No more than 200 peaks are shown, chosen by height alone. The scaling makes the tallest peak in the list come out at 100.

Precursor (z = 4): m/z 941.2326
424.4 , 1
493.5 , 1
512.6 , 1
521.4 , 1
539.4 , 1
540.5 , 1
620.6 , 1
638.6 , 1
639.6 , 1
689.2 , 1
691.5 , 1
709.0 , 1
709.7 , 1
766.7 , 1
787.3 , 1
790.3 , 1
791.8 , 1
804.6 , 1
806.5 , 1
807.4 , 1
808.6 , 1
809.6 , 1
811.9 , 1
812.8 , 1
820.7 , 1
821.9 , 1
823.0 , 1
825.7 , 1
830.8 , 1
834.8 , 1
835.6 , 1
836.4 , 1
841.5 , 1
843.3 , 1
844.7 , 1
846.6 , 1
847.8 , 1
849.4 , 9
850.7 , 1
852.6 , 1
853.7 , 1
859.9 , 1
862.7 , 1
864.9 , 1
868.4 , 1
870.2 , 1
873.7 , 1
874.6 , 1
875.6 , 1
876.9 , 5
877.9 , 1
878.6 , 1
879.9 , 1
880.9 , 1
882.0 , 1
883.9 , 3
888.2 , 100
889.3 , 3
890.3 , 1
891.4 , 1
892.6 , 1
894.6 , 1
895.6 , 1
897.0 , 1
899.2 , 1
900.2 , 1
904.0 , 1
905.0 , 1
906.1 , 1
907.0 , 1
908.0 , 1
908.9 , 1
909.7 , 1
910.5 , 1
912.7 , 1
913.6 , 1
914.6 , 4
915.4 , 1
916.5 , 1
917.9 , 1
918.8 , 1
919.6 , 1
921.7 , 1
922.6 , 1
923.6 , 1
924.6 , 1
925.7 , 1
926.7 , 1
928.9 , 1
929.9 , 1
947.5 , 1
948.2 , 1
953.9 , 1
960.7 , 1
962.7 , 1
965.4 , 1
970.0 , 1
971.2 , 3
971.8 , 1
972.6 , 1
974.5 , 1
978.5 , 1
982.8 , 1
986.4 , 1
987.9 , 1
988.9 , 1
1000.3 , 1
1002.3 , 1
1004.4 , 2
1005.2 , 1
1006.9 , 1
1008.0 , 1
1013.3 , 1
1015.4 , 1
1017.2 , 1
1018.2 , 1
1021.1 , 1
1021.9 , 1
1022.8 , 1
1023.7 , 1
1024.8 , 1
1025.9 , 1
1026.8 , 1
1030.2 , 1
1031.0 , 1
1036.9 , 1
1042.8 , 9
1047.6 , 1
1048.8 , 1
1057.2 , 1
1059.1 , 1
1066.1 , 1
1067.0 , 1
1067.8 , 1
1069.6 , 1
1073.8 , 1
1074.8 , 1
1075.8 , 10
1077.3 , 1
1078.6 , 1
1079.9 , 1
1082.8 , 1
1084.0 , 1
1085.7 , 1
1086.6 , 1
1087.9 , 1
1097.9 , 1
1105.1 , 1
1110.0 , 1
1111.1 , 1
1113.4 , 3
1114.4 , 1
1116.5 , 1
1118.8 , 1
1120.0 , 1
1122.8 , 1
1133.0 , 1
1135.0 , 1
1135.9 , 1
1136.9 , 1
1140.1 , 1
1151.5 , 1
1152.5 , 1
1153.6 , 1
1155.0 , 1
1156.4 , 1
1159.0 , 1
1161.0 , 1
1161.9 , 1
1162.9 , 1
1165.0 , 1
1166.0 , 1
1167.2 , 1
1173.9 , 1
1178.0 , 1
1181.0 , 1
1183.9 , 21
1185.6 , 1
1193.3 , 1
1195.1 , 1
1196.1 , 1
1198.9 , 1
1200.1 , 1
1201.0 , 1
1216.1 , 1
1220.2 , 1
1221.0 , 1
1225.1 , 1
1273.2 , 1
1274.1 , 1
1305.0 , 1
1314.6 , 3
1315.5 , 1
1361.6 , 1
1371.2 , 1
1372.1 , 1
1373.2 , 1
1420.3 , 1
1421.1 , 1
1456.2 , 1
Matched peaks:
876.9	y23³⁺
888.2	y15²⁺
914.6	y24³⁺
971.2	y26³⁺
1314.6	y23²⁺
Rank 1: DVPNLVDVAVLPGGHFVEEDSPEEVNSLLIHFFK (low)

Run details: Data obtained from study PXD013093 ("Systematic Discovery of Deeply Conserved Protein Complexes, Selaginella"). The sample was prepared from Selaginella moellendorffii. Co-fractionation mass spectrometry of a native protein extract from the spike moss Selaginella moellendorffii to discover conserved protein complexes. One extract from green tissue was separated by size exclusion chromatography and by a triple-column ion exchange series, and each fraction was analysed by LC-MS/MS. Conditions of this sample: run type: fraction series; material: green tissue; extract: native protein extract, size exclusion chromatography; fraction: SEC fraction 26. Digested with trypsin. MS/MS acquired on Orbitrap Fusion Lumos. Fragment m/z values are accurate only to about 0.5.